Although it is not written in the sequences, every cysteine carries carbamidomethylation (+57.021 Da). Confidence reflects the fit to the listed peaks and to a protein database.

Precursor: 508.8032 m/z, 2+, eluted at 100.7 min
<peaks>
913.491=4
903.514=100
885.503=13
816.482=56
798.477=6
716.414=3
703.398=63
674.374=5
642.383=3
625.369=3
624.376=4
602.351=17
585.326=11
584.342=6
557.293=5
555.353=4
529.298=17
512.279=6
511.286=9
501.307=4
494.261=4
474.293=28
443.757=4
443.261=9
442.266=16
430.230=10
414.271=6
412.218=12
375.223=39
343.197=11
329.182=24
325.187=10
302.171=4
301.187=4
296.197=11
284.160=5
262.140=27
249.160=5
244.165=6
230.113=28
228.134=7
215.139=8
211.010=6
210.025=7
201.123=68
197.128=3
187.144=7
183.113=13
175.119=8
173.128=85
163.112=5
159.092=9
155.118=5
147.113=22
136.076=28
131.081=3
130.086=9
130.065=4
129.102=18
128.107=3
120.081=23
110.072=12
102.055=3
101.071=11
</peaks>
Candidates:
1. ISLTQVLDK [0.99]
Modified residues: none
Molecular formula: C45H81N11O15
Intensity explained: 76%
Backbone bonds with an ion: 8 of 8
Taxon: Homo sapiens
Neutral mass: 1015.592 Da
Residues whose order the peaks leave open: none
Peaks accounted for:
101.071 → Q immonium
129.102 → y1-H2O
130.086 → y1-NH3
147.113 → y1
173.128 → a2
183.113 → b2-H2O
187.144 → int LT-CO
197.128 → int LT-H2O
201.123 → b2
215.139 → int LT
228.134 → int QV
230.113 → int TQ
262.140 → y2
284.160 → int SLT-H2O
296.197 → b3-H2O
302.171 → int SLT
329.182 → int TQV
343.197 → y6-H2O++
375.223 → y3
430.230 → int SLTQ
442.266 → int LTQV
474.293 → y4
584.342 → y5-H2O
585.326 → y5-NH3
602.351 → y5
624.376 → b6-H2O
642.383 → b6
703.398 → y6
798.477 → y7-H2O
816.482 → y7
885.503 → y8-H2O
903.514 → y8

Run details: The biological material was derived from Homo sapiens. Digestion enzyme: trypsin. MS/MS fragmentation: HCD.